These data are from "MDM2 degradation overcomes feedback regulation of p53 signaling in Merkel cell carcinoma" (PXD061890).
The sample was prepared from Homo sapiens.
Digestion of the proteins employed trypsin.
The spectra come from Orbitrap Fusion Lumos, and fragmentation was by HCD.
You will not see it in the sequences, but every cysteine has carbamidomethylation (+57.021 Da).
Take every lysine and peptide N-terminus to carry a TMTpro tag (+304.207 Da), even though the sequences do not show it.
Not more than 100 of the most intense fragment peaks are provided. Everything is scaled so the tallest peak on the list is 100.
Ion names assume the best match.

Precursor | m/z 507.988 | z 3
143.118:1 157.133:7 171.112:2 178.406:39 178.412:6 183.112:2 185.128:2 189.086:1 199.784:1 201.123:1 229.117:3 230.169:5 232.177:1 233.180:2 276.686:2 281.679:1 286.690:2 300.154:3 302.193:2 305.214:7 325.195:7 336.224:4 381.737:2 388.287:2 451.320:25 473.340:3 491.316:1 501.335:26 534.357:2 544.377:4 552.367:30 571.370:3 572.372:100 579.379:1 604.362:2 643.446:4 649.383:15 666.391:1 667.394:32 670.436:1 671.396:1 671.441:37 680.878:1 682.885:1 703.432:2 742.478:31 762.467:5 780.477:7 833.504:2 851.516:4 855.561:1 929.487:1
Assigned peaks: b3 572.372, b4 671.441, y3 667.394, b5 742.478, y2 552.367, b2 501.335, y1 451.320, y3-H2O 649.383, tag ion 305.214, y3-H2O++ 325.195, y4 780.477, int AL-CO 157.133, y4-H2O 762.467, y5 851.516, a3 544.377, a4 643.446, a2 473.340, int ALD 300.154, int LD 229.117, y5-H2O 833.504, y2-H2O 534.357, y2++ 276.686, y4-H2O++ 381.737, int AL 185.128, int VA 171.112, int VA-CO 143.118, int LD-CO 201.123, b6 855.561
Peptide call: PVAVALDTK (99%)
Mods: only the fixed ones
Calculated mass: 1520.9423 Da
Bonds covered: 7 of 8
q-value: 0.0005
Precursor neutral mass: 1520.942 Da
Order not fixed by the main ion series: P1-V2